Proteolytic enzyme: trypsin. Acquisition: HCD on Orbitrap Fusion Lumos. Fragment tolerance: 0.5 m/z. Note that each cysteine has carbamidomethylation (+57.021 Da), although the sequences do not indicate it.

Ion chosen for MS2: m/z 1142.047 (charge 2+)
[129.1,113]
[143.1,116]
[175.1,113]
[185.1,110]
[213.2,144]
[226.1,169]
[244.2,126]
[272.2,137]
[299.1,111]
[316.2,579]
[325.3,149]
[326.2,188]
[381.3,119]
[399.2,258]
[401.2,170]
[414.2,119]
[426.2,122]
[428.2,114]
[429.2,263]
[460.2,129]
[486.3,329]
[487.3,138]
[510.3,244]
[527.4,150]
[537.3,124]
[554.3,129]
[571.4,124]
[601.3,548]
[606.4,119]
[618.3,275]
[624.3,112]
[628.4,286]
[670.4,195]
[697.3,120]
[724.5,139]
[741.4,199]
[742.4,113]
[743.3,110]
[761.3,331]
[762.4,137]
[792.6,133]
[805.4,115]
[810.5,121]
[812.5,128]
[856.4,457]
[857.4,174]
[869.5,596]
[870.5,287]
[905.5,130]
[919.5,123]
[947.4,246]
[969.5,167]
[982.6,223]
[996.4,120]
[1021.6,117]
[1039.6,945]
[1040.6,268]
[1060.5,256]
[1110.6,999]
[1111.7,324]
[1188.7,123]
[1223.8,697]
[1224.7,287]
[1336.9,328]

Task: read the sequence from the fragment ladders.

The precursor ion at m/z 1142.047 carries charge 2+, so its neutral mass is 2282.079 Da.

y series from the C-terminal end, starting value H2O + H+ (19.018):
y(n) 399.2: +380.2 = a gap, left open
y(n) 527.4: +128.2 = K/Q
y(n) 628.4: +101.0 = T
y(n) 741.4: +113.0 = L/I
y(n) 812.5: +71.1 = A
y(n) 869.5: +57.0 = G
y(n) 982.6: +113.1 = L/I
y(n) 1039.6: +57.0 = G
y(n) 1110.6: +71.0 = A
y(n) 1223.8: +113.2 = L/I
y(n) 1336.9: +113.1 = L/I
Gap from the last y ion to MH+: 946.2 = a gap, left open

The b ladder begins at 1.007 (a proton) and is read from the N-terminus:
b(n) 316.2: +315.2 = tentatively E + W, order unknown
b(n) 429.2: +113.0 = L/I
b(n) 486.3: +57.1 = G
b(n) 601.3: +115.0 = D
b(n) 761.3: +160.0 = C(+57.02)
b(n) 947.4: +186.1 = W
b(n) 1060.5: +113.1 = L/I

That gives (315.2 Da)LGDCWLLAGLGALT(K/Q)(380.2 Da); these steps do not settle the rest. Any L could be I.

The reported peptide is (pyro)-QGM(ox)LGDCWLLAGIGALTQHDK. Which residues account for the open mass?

315.2 Da is (pyro)-QGM(ox), whose residues add up to 315.089.
380.2 Da is HDK, whose residues add up to 380.181.
Its calculated mass is 2282.082 Da, and the precursor gives 2282.079.

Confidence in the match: almost certain
Interpreted peaks:
- 129.1: y1-H2O
- 299.1: b3-NH3
- 316.2: b3
- 381.3: y3-H2O
- 399.2: y3
- 401.2: a4
- 429.2: b4
- 486.3: b5
- 487.3: b5 M+1
- 510.3: y4-NH3
- 527.4: y4
- 601.3: b6
- 628.4: y5
- 741.4: y6
- 742.4: y6 M+1
- 761.3: b7
- 762.4: b7 M+1
- 812.5: y7
- 869.5: y8
- 870.5: y8 M+1
- 947.4: b8
- 982.6: y9
- 1021.6: y10-H2O
- 1039.6: y10
- 1040.6: y10 M+1
- 1060.5: b9
- 1110.6: y11
- 1111.7: y11 M+1
- 1223.8: y12
- 1224.7: y12 M+1
- 1336.9: y13